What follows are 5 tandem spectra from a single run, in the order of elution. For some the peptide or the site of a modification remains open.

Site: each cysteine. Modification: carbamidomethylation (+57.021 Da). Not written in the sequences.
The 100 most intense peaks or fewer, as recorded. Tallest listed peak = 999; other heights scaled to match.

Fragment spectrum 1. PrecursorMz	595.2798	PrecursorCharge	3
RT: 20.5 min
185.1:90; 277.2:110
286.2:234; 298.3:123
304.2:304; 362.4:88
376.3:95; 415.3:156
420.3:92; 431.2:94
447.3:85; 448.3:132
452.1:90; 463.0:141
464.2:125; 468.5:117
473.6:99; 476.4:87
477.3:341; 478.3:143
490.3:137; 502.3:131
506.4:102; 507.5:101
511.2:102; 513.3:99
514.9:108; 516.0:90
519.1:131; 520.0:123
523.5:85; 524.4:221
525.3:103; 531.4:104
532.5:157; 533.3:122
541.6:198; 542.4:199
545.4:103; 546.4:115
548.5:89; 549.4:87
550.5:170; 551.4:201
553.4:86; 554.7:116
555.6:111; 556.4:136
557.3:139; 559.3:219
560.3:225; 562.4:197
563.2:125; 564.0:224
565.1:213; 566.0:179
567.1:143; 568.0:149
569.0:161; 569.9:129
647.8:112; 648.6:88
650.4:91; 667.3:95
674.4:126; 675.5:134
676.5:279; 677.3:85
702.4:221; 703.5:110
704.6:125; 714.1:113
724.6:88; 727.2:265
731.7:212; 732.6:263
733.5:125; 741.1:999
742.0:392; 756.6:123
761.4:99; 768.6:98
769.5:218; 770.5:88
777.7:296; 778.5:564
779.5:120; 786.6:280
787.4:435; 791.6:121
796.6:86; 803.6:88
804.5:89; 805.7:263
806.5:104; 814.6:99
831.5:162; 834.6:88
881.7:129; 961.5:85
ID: not identified

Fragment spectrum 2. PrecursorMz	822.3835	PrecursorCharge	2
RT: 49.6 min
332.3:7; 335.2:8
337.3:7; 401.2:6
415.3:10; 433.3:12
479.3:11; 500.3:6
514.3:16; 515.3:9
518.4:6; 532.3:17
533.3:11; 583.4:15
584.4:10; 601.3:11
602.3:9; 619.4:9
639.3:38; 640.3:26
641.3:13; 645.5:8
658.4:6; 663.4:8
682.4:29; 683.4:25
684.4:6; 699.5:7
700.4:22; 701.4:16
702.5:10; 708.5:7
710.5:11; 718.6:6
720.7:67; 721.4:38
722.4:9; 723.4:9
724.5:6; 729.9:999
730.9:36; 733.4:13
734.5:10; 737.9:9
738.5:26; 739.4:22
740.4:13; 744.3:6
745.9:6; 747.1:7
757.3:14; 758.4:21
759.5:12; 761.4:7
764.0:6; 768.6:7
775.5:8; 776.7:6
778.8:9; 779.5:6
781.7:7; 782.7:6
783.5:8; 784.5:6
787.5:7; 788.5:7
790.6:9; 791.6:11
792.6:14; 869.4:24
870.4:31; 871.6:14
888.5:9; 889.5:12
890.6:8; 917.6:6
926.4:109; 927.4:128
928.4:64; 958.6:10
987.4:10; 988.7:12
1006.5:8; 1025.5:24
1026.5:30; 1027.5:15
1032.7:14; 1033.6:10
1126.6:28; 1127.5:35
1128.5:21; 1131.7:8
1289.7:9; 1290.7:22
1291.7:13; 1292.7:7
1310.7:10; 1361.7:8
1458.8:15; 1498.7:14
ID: SVPAYTVGMVCGSGMK (90%)
Fragment assignments:
| m/z | ion |
|---|---|
| 639.3 | y6 |
| 738.5 | y7 +V |
| 869.4 | y8 +M |
| 926.4 | y9 +G |
| 1025.5 | y10 +V |
| 1126.6 | y11 +T |
| 721.4 | y7-NH3 |
| 700.4 | b7-H2O |
| 722.4 | y7-NH3 isotope |

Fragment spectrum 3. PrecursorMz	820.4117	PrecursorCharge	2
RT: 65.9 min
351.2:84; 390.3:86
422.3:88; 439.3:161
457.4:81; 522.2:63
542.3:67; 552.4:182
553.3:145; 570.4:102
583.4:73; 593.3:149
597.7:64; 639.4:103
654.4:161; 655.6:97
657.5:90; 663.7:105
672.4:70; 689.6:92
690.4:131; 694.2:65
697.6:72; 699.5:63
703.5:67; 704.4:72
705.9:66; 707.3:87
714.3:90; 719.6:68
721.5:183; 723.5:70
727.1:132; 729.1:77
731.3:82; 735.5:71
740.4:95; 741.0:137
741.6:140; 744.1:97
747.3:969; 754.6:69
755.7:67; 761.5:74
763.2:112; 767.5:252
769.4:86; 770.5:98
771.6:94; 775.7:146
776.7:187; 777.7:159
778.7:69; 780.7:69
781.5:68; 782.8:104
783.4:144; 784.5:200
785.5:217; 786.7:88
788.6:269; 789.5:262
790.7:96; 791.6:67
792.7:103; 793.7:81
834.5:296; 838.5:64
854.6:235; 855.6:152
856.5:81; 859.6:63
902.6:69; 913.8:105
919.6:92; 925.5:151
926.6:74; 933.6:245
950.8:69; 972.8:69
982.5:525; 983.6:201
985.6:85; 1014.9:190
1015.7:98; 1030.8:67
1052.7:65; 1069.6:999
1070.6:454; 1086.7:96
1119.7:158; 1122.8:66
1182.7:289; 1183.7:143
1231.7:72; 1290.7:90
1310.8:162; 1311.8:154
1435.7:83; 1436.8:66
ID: SAGLGAISGAAETYWGK selected as M+1 (99%)
Fragment assignments:
| m/z | ion |
|---|---|
| 390.3 | y3 +WGK |
| 553.3 | y4 +Y |
| 654.4 | y5 +T |
| 783.4 | y6 +E |
| 854.6 | y7 +A |
| 925.5 | y8 +A |
| 982.5 | y9 +G |
| 1069.6 | y10 +S |
| 1182.7 | y11 +I |
| 1310.8 | y13 +GA |
| 741.0 | y15^2+ +GL |
| 776.7 | y16^2+ +A |
| 457.4 | b6 |
| 570.4 | b7 +I |
| 657.5 | b8 +S |
| 785.5 | b10 +GA |
| 985.6 | b12 +AE |
| 1086.7 | b13 +T |
| 1435.7 | b15 +YW |
| 703.5 | y14-H2O^2+ |
| 439.3 | b6-H2O |
| 552.4 | b7-H2O |
| 639.4 | b8-H2O |
| 767.5 | b10-H2O |
| 838.5 | b11-H2O |
| 1231.7 | b14-H2O |
| 542.3 | a7 |
| 786.7 | b10 isotope |
| 855.6 | y7 isotope |
| 926.6 | y8 isotope |
| 983.6 | y9 isotope |
| 1070.6 | y10 isotope |
| 1183.7 | y11 isotope |
| 1311.8 | y13 isotope |
| 1436.8 | b15 isotope |

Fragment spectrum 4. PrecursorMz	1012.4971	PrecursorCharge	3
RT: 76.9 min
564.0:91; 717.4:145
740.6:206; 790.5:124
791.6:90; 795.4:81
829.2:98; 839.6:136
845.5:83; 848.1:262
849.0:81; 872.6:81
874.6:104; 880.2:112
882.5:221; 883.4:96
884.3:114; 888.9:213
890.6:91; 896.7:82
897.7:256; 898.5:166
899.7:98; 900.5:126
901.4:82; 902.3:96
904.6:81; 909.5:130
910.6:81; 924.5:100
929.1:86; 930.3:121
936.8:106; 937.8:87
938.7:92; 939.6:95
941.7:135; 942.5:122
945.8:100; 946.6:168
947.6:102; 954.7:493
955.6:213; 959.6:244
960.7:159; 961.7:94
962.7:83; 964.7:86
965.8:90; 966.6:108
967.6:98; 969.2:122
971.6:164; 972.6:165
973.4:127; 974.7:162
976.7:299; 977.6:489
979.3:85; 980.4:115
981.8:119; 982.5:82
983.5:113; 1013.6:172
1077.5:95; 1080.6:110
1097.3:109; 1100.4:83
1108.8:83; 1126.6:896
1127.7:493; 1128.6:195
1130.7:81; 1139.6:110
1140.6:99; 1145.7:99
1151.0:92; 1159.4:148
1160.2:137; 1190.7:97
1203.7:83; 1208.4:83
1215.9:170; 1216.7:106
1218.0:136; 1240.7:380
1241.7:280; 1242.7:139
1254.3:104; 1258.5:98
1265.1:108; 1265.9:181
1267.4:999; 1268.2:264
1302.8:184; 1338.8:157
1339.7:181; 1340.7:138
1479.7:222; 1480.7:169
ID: DNKFVLTFDKDANADVN[Deamidated]PFSTTEFVAK selected as M+1 (60%) / DNKFVLTFDKDAN[Deamidated]ADVNPFSTTEFVAK selected as M+1 (15%) / DNKFVLTFDKDANADVNPFSTTEFVAK selected as M+2 (10%)
Fragment assignments (first sequence):
| m/z | ion |
|---|---|
| 795.4 | y7 |
| 882.5 | y8 +S |
| 1126.6 | y10 +PF |
| 977.6 | y18^2+ |
| 1265.9 | y23^2+ |
| 717.4 | b6 |
| 1080.6 | b9 +TFD |
| 897.7 | b16^2+ |
| 954.7 | b17^2+ +N[Deamidated] |
| 790.5 | b14^2+ or a7 |
| 883.4 | y8 isotope |
| 1127.7 | y10 isotope |

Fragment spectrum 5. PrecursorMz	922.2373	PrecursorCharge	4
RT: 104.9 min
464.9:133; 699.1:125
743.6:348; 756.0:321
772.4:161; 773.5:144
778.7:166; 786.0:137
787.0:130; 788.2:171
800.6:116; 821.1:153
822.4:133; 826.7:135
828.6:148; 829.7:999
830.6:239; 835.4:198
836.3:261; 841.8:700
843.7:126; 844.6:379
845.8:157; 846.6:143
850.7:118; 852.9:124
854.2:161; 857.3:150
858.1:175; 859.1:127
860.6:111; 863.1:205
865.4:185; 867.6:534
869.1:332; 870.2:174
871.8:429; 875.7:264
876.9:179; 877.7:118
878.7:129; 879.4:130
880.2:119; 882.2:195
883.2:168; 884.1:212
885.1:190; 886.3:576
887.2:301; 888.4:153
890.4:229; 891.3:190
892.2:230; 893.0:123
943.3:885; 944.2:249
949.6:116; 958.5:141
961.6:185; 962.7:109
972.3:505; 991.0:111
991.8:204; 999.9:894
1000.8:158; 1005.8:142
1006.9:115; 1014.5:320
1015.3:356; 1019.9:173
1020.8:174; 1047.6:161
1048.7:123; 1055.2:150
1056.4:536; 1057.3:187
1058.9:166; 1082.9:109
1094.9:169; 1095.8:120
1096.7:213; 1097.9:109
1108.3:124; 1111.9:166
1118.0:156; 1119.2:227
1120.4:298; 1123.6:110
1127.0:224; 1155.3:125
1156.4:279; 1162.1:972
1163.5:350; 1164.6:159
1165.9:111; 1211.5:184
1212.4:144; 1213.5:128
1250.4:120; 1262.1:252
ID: TTPVIDGHNDLPWQLLN[Deamidated]LFNNQLLRPDADLNK (35%) / TTPVIDGHNDLPWQLLNLFNNQLLRPDADLNK selected as M+1 (15%) / TTPVIDGHNDLPWQLLNLFN[Deamidated]NQLLRPDADLNK (10%) / TTPVIDGHNDLPWQLLNLFNN[Deamidated]QLLRPDADLNK (10%)
Fragment assignments (first sequence):
| m/z | ion |
|---|---|
| 772.4 | y7 |
| 756.0 | y13^2+ |
| 829.7 | y14^2+ +F |
| 943.3 | y16^2+ +N[Deamidated]L |
| 999.9 | y17^2+ +L |
| 1056.4 | y18^2+ +L |
| 1162.1 | y30^3+ |
| 1163.5 | b11 |
| 844.6 | b15^2+ |
| 958.5 | b17^2+ +LN[Deamidated] |
| 1015.3 | b18^2+ +L |
| 972.3 | b25^3+ |
| 1164.6 | b11 isotope |

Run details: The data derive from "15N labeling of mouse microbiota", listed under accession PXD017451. Sample details: organism: Mus musculus gut microbiota; material: stool; treatment: 15N-labelled diet; mixture: labelled sample plus unlabelled day 0 reference. The peptides result from digestion with trypsin. Data were collected with CID fragmentation on LTQ Orbitrap Elite. Low-resolution MS/MS; allow 0.5 m/z on fragment masses.